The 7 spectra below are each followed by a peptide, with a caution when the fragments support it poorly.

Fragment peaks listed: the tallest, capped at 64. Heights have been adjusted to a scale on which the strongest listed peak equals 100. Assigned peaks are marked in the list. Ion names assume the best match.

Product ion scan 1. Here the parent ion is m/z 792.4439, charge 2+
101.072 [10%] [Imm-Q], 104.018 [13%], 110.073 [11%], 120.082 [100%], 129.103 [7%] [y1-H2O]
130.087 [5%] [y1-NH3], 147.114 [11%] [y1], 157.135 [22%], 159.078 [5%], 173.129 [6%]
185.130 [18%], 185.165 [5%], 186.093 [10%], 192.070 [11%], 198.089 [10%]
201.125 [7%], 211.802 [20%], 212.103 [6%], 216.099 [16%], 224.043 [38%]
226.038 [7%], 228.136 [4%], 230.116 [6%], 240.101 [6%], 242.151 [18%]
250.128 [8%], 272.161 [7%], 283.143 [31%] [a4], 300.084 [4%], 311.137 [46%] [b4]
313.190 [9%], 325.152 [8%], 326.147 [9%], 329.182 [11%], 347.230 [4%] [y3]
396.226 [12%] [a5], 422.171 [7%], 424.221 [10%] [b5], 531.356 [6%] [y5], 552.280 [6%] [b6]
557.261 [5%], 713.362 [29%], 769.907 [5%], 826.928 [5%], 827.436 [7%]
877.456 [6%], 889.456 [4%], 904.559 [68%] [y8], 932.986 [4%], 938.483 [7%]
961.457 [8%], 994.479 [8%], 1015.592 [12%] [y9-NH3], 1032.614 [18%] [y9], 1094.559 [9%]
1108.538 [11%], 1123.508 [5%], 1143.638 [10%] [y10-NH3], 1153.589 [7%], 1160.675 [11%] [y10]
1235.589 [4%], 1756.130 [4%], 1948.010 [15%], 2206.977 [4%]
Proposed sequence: N[Ammonia-loss]GGVLQQPLYALTVK (70%)

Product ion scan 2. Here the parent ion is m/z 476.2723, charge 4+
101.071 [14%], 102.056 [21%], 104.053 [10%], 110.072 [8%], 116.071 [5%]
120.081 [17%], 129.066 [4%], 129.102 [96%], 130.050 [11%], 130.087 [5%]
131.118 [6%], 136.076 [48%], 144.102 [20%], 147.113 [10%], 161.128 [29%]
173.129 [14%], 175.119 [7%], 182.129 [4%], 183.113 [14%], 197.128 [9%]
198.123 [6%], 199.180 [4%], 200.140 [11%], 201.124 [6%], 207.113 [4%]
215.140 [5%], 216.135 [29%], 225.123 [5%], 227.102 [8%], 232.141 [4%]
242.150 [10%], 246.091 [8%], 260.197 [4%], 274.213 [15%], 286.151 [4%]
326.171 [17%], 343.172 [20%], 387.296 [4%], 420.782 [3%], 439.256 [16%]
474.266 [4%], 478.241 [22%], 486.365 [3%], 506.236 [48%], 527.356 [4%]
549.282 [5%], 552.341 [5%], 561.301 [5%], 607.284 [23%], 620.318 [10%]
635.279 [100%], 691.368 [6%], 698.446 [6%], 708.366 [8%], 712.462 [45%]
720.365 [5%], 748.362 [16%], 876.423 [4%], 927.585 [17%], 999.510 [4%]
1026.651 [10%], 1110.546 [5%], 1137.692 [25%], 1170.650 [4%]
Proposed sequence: no confident match

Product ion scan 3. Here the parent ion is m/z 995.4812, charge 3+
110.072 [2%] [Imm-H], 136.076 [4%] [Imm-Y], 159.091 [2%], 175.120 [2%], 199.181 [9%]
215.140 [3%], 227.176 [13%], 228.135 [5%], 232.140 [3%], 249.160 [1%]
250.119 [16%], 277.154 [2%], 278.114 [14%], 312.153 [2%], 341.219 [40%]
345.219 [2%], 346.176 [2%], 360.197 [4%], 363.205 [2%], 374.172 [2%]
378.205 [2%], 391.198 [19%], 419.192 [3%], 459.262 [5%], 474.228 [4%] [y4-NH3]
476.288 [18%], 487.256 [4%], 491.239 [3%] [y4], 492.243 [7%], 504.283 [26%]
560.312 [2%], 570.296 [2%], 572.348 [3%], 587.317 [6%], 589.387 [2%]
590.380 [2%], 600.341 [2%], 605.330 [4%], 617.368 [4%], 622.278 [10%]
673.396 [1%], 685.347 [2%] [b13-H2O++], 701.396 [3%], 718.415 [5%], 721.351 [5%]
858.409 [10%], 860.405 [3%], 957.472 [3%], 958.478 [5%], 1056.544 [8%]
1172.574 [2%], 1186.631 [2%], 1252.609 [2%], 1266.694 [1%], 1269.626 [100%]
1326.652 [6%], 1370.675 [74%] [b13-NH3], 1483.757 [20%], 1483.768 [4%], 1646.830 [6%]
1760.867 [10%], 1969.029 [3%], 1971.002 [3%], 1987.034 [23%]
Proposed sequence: ATYGNHSLGYPILGTEETLASFNGDSLR[Deamidated] (20%); ATYGNHSLGYPILGTEETLASFN[Deamidated]GDSLR (15%)
Same sequence; the site is what is uncertain.

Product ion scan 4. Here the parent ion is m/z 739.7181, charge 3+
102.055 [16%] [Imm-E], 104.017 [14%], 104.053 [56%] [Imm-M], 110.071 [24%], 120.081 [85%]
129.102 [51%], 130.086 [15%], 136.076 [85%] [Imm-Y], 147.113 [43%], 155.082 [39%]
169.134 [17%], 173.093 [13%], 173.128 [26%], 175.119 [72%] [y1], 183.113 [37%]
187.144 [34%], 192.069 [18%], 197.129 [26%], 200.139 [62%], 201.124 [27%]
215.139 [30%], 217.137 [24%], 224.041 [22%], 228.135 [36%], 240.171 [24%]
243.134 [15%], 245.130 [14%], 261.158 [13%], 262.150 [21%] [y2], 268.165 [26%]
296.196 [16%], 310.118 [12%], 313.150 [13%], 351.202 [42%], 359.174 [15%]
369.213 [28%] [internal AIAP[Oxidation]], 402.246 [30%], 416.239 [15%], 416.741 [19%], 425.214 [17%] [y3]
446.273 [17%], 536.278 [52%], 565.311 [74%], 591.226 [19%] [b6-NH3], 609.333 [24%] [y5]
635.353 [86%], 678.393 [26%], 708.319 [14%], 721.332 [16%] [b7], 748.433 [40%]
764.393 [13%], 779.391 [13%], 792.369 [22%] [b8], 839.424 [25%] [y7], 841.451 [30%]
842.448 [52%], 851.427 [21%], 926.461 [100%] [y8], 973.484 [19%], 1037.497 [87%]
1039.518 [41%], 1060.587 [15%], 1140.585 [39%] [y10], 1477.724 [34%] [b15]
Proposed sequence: QYMGGAIAP[Oxidation]GITISTEALYSR at M+2 (80%)

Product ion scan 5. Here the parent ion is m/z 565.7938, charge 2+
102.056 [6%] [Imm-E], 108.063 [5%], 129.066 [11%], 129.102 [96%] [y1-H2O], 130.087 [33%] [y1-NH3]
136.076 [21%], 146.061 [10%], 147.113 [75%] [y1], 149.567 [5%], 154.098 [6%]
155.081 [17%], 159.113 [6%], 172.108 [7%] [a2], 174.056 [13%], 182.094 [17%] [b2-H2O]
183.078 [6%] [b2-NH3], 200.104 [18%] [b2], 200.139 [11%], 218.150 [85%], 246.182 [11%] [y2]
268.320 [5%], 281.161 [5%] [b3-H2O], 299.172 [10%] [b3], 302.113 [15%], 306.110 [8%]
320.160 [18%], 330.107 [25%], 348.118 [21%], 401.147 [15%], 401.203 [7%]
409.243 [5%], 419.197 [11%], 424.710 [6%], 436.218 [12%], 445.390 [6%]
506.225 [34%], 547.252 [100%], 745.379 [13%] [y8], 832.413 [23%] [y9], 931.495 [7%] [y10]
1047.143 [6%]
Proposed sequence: QAVSGAGNEAVK (90%)
Mods: none | From protein: Aspartate-semialdehyde dehydrogenase (asd, Q04797) | Stretches of unproven order: Q1-A2, G5-A10

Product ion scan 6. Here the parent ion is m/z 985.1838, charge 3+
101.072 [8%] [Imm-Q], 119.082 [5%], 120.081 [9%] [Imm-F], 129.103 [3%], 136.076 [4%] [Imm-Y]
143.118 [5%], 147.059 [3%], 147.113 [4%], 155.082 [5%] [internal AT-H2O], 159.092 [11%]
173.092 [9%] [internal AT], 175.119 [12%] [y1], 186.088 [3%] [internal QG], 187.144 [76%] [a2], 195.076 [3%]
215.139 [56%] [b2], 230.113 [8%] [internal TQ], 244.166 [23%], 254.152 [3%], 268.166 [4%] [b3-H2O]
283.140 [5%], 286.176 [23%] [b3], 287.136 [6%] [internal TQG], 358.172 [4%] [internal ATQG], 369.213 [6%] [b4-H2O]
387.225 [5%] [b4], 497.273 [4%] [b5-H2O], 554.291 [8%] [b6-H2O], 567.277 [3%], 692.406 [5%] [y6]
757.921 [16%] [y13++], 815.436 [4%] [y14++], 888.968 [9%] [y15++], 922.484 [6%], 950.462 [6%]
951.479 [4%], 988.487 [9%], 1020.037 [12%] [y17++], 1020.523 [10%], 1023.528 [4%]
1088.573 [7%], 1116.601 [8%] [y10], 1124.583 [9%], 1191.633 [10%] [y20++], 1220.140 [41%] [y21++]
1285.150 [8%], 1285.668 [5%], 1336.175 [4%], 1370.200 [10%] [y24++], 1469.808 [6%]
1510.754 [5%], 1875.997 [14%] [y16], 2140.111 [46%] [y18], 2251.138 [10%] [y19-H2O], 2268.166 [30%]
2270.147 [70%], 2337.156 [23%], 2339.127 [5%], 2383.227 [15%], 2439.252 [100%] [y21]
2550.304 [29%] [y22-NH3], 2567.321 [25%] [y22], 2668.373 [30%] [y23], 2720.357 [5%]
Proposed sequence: TLATQGIQ[Deamidated]TYVFDELRPTPELSFAVR (90%)
Mods: deamidation on Q8 | From protein: Phosphoglucomutase (pgcA, P18159) | Stretches of unproven order: T1-L2, I7-Q8, E14-R16, P17-E20, L21-V25

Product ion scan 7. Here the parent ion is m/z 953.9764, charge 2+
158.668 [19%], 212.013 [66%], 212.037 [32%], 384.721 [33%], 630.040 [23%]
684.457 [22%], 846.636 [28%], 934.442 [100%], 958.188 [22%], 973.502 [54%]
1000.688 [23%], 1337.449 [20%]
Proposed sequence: unidentified

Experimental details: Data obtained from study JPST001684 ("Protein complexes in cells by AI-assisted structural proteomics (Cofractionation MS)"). Origin (species): Bacillus subtilis subsp. subtilis str. 168. The peptides result from digestion with trypsin. The peptides were measured on Q Exactive.